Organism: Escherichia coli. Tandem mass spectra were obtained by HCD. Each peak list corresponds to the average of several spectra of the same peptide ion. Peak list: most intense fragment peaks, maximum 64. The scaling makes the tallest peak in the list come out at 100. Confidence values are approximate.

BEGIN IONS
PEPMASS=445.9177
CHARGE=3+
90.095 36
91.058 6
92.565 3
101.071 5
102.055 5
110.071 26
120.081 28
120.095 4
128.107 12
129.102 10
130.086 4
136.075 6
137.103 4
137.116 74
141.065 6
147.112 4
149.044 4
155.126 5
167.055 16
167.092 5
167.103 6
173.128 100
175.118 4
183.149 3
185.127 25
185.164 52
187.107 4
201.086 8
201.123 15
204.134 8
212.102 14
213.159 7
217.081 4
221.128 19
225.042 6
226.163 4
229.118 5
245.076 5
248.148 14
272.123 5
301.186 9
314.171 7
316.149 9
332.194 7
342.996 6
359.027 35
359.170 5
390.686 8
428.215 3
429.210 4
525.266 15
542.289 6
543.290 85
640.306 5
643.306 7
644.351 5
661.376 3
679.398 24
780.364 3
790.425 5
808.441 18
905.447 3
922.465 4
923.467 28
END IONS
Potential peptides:
#1 LVSIDEK[+8.0142]PNFR[+10.0083], secure
Modified residues: a heavy SILAC label on K7 and a heavy SILAC label on R11
Molecular formula: C47[13C]12H96N10[15N]6O18
Theoretical neutral mass: 1334.7313 Da
Taxon: Escherichia coli
Fragment matches: 102.055 = imm E, 120.081 = imm F, 185.127 = y1, 185.164 = a2, 213.159 = b2, 316.149 = internal-SID, 332.194 = y2, 359.170 = internal-PNF, 429.210 = y3-NH3, 543.290 = y4, 679.398 = y5, 790.425 = y6-H2O, 808.441 = y6, 923.467 = y7